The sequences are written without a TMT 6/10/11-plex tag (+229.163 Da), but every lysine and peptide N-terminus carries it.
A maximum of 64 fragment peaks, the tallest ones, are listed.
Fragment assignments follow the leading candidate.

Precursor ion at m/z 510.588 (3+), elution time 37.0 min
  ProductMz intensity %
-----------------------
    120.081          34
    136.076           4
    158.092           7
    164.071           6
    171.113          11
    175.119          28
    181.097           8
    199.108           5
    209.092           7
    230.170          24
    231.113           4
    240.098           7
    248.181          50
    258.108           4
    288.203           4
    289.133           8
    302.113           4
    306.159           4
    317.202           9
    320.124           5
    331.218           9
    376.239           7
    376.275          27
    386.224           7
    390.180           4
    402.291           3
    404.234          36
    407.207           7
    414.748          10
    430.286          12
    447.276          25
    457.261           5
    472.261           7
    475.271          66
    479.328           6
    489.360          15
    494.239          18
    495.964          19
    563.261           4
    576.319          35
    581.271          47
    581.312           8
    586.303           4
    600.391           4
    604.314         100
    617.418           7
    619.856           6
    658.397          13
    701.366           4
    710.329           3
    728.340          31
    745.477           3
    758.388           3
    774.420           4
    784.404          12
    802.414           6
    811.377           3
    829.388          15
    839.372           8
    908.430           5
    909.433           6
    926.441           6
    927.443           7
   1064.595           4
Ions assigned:
b4: 604.314
b3: 475.271
y5: 581.271
b2: 404.234
a4: 576.319
imm(F): 120.081
y6: 728.340
y1: 175.119
a3: 447.276
cleaved tag: 230.170
y4: 494.239
y7: 829.388
b6-18: 784.404
internal-PT-28: 171.113
b1: 317.202
internal-PT-18: 181.097
y2-17: 289.133
a2: 376.239
y1-17: 158.092
y8 13C: 927.443
b2-18: 386.224
y3: 407.207
b6: 802.414
y8: 926.441
internal-PT: 199.108
b3-18: 457.261
y8-18: 908.430
b4-18: 586.303
y2: 306.159
y3-17: 390.180
y5-18: 563.261
b5: 701.366
a6: 774.420
y7-18: 811.377
y6-18: 710.329
Proposed sequence: SSAEPTFSSTMR, 0.99
Matched intensity: 69%; Cleavages seen: 11 of 11; Organism: Drosophila melanogaster; Observed mass: 1528.742 Da; Stretches of unproven order: none

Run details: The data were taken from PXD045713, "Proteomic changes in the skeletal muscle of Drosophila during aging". Origin (species): Drosophila melanogaster. Experimental condition: run type: fraction series; strain: w1118; material: thorax (skeletal muscle), male; mixed conditions: age 1 week and 8 weeks; fraction: 9. Peptides were produced with trypsin as the protease. Recorded with HCD fragmentation (instrument: Orbitrap Fusion).